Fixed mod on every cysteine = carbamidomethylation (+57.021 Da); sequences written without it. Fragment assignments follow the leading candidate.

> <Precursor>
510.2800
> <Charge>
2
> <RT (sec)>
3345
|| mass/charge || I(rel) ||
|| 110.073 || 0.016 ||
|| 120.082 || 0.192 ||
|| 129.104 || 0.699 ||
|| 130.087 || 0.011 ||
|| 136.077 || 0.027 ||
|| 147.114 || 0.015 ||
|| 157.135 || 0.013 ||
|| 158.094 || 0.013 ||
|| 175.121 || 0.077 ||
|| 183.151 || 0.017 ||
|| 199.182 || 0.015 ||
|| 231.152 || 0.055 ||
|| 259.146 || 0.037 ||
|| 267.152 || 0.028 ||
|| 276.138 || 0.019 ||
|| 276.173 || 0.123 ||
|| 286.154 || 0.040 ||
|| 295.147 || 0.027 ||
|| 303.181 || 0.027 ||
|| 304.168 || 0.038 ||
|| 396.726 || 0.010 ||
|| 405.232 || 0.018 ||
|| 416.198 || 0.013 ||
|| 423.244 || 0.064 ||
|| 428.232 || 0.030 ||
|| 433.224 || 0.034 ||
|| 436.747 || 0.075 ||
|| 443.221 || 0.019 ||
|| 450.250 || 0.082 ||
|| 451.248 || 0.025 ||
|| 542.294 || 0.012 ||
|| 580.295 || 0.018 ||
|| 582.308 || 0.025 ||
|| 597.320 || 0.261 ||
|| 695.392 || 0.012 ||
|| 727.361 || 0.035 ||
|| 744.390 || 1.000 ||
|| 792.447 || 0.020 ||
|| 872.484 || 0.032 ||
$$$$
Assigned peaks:
744.390  y5
597.320  y4
120.082  immonium F
276.173  b2
450.250  y3
175.121  y1
436.747  y6^2
423.244  b3
286.154  y2-NH3
259.146  b2-NH3
727.361  y5-NH3
433.224  y3-NH3
872.484  y6
428.232  y6-NH3^2
267.152  internal FF-CO
295.147  internal FF
303.181  y2
276.138  internal FQ
405.232  b3-H2O
580.295  y4-NH3
158.094  y1-NH3
Interpretation: FKFFFQR
Confidence in the match: 0.99
PTMs: none | Molecular formula: C53H70N12O9 | Mass error: +6.4 ppm | Cleavages seen: 6 of 6 | Protein match: Testis-specific Y-encoded-like protein 6 (TSPYL6, Q8N831) | Position in protein: 294-300 | Protein's organism: Homo sapiens | Precursor neutral mass: 1018.545 Da

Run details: The sample was sourced from Homo sapiens. Digestion was done with trypsin. Fragmentation was carried out by HCD.